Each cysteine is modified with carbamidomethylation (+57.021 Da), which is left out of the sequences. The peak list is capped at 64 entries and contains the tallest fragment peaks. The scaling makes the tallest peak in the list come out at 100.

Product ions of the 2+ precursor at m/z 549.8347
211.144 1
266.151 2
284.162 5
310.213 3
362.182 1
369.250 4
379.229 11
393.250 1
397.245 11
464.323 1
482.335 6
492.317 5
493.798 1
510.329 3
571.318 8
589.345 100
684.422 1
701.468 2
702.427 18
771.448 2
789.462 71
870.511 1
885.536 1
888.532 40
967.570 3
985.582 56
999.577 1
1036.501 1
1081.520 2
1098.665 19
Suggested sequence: LPVSIPLFGR
Est. probability: 0.99
Alternative assignments: none
PTMs: none | Chemical formula: C53H87N13O12 | Share of listed intensity explained: 92% | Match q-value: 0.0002 | Residues whose order the peaks leave open: P6-R10
Ions assigned:
b2: 211.14
PVS-H2O internal: 266.15
PVS internal: 284.16
b3: 310.21
y3-NH3: 362.18
a4: 369.25
b4: 397.25
a5: 482.34
b5-H2O: 492.32
b5: 510.33
y5: 589.35
y6: 702.43
y7-H2O: 771.45
y7: 789.46
y8: 888.53
y9-H2O: 967.57
y9: 985.58
prec: 1098.67

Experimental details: The origin of the sample is Mus musculus. Sample details: extract: BONCAT-labelled protein enrichment (DBCO beads). The proteins underwent trypsin digestion. MS instrument: timsTOF Pro.